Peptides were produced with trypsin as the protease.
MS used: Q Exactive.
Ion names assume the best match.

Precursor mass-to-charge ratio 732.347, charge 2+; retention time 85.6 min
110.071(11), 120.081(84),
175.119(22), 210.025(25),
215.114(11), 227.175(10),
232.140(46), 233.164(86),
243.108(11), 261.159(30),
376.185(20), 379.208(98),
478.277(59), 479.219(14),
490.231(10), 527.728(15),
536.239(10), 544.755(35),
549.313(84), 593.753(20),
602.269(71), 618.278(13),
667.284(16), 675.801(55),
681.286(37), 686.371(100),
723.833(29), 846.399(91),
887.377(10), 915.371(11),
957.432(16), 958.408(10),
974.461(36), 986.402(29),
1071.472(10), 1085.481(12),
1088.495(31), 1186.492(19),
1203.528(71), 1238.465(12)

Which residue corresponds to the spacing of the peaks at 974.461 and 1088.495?
A residue mass of 114.043, that of asparagine (N), matches the observed gap of 114.034.

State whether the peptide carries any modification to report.
Yes, namely carbamidomethylation on C6.

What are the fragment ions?
imm. H: 110.071
imm. F: 120.081
y1: 175.119
y2-NH3: 215.114
y2: 232.140
a2: 233.164
internal NQ: 243.108
b2: 261.159
b3: 376.185
y3: 379.208
y4: 478.277
y8-NH3^2: 479.219
b4: 490.231
y9-NH3^2: 536.239
y9^2: 544.755
y5: 549.313
y10-NH3^2: 593.753
y10^2: 602.269
y11-NH3^2: 667.284
y11^2: 675.801
y6: 686.371
p-NH3^2: 723.833
y7: 846.399
a7: 887.377
b7: 915.371
y8-NH3: 957.432
y8: 974.461
y9-NH3: 1071.472
b9: 1085.481
y9: 1088.495
y10-NH3: 1186.492
y10: 1203.528

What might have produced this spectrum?
LFDNQC[Carbamidomethyl]HAVFGR (99%)

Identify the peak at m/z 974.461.
The identity of the m/z 974.461 peak is y8: the last 8 residues (QCHAVFGR), charge 1+.

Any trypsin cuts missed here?
No site was missed.